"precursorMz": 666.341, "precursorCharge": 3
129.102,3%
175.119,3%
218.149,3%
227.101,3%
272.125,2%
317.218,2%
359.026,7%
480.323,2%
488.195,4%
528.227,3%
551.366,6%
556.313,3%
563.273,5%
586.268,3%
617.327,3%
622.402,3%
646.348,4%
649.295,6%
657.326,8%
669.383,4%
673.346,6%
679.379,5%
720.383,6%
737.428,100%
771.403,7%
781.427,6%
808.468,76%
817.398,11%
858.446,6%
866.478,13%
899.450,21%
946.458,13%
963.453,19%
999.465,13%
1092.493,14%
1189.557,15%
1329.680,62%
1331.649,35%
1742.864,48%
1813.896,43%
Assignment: RPLLAADAPEGADM(ox)QQVAK
Assignment confidence: 0.99
Chemical formula: C84H141N25O29S | Share of listed intensity explained: 48% | Cleavages seen: 9 of 18 | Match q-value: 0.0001 | From protein: shikimate kinase (CHLRE_10g436350v5, A0A2K3DA77) | Position in protein: 221-239 | Observed mass: 1996.001 Da | Stretches of unproven order: R1-L4, G11-Q16, A18-K19
Explained peaks:
218.149 y2
317.218 y3
963.453 y9
1092.493 y10
1189.557 y11
480.323 b4
551.366 b5
622.402 b6
737.428 b7
808.468 b8
129.102 y1-H2O
556.313 y5-NH3
771.403 y7-CH4SO
899.450 y9-CH4SO
586.268 y11-H2O 2+
175.119 b3-H2O 2+
227.101 internal PE

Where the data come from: Derived from Chlamydomonas reinhardtii. Conditions of this sample: material: cells, membrane-enriched pellet; treatment: control (UV-B blocked); time: 16 h; medium: High Salt Medium. Enzymatic digestion was performed using trypsin. Note that the instrument was Q Exactive HF.